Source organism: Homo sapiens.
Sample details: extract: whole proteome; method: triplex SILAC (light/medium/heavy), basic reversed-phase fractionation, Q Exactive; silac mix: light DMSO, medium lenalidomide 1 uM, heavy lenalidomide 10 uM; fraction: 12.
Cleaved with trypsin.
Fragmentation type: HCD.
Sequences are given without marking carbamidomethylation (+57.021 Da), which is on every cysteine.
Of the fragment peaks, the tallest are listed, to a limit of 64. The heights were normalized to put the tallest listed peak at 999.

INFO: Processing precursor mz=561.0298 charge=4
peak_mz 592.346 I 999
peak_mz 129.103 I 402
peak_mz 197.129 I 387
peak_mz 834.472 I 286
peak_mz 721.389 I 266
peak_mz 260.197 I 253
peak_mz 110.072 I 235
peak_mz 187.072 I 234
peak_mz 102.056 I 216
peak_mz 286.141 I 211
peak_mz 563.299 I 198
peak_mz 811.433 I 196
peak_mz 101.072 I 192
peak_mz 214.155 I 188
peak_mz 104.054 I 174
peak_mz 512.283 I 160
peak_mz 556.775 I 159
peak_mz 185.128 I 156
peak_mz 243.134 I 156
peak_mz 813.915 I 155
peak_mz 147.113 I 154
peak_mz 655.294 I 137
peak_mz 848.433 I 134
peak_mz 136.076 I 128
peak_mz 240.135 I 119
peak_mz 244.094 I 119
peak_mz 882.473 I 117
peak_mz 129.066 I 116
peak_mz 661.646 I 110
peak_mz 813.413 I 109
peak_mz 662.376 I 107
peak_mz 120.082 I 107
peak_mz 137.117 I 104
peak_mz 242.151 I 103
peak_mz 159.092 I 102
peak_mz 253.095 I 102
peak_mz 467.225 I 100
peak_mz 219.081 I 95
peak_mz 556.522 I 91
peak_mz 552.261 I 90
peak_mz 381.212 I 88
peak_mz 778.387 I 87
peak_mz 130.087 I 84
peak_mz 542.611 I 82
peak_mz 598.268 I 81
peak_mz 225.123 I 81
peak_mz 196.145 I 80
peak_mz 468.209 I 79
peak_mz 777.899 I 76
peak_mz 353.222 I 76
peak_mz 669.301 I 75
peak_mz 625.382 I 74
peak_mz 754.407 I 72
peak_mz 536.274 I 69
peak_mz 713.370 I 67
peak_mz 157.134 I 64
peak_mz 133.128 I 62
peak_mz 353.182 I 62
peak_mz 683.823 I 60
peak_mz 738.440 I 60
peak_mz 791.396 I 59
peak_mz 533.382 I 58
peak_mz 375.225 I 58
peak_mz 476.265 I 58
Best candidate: QIQDMAEEKGTQAGEIHDLK [99%]
Chemical formula: C93H153N27O35S
Monoisotopic mass: 2240.0743 Da
Explained intensity: 42%
Source protein: ELKS/Rab6-interacting/CAST family member 1 (ERC1, Q8IUD2)
Organism: Homo sapiens
Measured neutral mass: 2240.090 Da
Peak labels:
a1	101.072
imm(E)	102.056
imm(M)	104.054
imm(H)	110.072
y1-H2O	129.103
y1-NH3	130.087
y1	147.113
a2	214.155
b2-NH3	225.123
b2	242.151
y2	260.197
b3-NH3	353.182
y3	375.225
b4-H2O	467.225
b4-NH3	468.209
y4	512.283
y15^3	542.611
precursor-H2O^4	556.522
precursor-NH3^4	556.775
b5-H2O	598.268
b6-H2O	669.301
y13^2	713.370
y6	754.407
y14^2	777.899
y7	811.433
y15^2	813.413
y15^2 isotope	813.915
y8	882.473